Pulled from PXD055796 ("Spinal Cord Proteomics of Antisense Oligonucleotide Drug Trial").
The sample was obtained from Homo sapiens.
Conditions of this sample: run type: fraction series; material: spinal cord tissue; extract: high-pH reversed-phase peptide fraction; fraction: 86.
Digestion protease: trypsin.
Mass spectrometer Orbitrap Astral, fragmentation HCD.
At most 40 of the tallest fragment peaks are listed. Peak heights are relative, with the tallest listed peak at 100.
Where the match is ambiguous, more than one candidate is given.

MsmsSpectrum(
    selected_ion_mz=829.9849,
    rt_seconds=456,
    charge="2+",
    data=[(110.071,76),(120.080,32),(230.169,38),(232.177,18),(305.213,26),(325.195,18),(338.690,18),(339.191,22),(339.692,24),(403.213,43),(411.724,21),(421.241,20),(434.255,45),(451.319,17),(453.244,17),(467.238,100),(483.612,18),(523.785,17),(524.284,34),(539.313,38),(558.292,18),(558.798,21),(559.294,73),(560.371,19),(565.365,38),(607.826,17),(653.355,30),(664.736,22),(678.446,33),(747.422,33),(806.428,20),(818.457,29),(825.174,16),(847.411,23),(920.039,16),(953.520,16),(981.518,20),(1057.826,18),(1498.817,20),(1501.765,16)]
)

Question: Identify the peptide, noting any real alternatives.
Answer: [+304.2071]-EIAEAYLGGK[+304.2071]
P(correct): 99%

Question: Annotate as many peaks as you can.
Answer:
m/z 434.26: b1
m/z 565.37: y3
m/z 747.42: b4
m/z 678.45: y4
m/z 818.46: b5
m/z 305.21: tag ion
m/z 981.52: b6
m/z 451.32: y1
m/z 953.52: a6

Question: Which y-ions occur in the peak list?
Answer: y1, y3 and y4.